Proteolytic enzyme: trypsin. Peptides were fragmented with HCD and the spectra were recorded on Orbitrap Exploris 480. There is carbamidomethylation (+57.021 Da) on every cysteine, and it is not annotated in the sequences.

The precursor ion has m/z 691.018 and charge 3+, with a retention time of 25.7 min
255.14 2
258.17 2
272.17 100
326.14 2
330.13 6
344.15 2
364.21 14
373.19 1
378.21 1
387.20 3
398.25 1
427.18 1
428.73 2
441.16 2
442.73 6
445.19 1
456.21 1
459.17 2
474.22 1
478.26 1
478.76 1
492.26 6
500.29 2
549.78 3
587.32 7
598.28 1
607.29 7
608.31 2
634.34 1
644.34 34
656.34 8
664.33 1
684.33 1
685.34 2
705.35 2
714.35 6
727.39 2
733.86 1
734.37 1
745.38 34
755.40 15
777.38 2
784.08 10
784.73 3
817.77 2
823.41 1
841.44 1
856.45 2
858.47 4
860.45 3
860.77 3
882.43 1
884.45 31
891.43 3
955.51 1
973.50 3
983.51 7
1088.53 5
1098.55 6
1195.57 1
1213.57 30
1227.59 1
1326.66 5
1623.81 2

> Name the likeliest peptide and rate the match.
#1 GALREEVEVDDLTGSIDPR	almost certain

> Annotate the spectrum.
255.14 is y2-NH3, 272.17 is y2, 326.14 is internal EVD-H2O, 330.13 is internal VDD, 344.15 is internal EVD, 373.19 is y7++, 378.21 is b7++, 387.20 is y3, 398.25 is b4, 442.73 is b8++, 445.19 is internal DDLT, 459.17 is internal EVDD, 492.26 is b9++, 549.78 is b10++, 587.32 is y5, 598.28 is b11-H2O++, 607.29 is b11++, 644.34 is y6, 656.34 is b6, 685.34 is parent-NH3+++, 705.35 is b13-H2O++, 714.35 is b13++, 733.86 is b14-H2O++, 734.37 is b14-H2O++ M+1, 745.38 is y7, 755.40 is b7, 777.38 is b15-H2O++, 841.44 is y8-NH3, 856.45 is a8, 858.47 is y8, 884.45 is b8, 891.43 is b17-H2O++, 973.50 is y9, 983.51 is b9, 1088.53 is y10, 1098.55 is b10, 1195.57 is b11-H2O, 1213.57 is b11, 1326.66 is b12

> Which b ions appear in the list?
b4, b6, b7, b8, b9, b10, b11, b12 and b13.

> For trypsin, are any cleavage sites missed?
Uncut after R4; total 1.